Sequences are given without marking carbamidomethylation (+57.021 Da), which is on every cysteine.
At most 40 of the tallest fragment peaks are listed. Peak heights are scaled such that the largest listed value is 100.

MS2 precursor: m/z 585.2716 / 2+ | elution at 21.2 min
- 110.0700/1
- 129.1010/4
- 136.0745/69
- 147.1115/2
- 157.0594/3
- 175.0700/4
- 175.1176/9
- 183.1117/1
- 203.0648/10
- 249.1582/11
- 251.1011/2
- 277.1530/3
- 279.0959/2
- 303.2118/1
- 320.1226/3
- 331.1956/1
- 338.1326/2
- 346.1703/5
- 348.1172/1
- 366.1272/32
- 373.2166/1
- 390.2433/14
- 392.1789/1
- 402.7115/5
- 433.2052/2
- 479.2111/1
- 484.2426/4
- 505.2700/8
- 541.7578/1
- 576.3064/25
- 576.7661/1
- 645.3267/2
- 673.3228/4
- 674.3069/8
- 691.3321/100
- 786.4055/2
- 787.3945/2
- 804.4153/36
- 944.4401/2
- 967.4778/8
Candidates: {"SDYLN[+0.9840]ADSKR": "almost certain, 99%"}
Backbone bonds with an ion: 9 of 9
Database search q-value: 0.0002
Protein's organism: Flavobacterium johnsoniae
Order taken from the database: none
Annotated peaks: 175.12: y1, 303.21: y2, 390.24: y3, 505.27: y4, 576.31: y5, 691.33: y6, 346.17: y6 2+, 804.42: y7, 402.71: y7 2+, 967.48: y8, 484.24: y8 2+, 541.76: y9 2+, 203.06: b2, 366.13: b3, 479.21: b4, 373.22: y3-NH3, 673.32: y6-H2O, 674.31: y6-NH3, 786.41: y7-H2O, 787.39: y7-NH3, 348.12: b3-H2O, 175.07: a2, 338.13: a3, 249.16: YL-CO internal, 251.10: DY-CO internal, 277.15: YL internal, 279.10: DY internal, 392.18: DYL internal, 136.07: Imm-Y

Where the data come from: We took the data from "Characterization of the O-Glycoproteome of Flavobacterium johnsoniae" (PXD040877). The sample analysed here came from Flavobacterium johnsoniae UW101. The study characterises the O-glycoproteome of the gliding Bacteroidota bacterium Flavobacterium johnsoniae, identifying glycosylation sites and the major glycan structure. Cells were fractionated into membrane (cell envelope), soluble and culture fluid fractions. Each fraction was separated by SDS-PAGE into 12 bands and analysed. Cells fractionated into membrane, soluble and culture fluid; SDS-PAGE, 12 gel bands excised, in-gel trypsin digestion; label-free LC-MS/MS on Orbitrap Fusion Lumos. Sample details: strain: UW101; material: soluble fraction; extract: SDS-PAGE gel bands, trypsin digest. The proteins had been digested by trypsin. Mass spectrometer used: Orbitrap Fusion Lumos.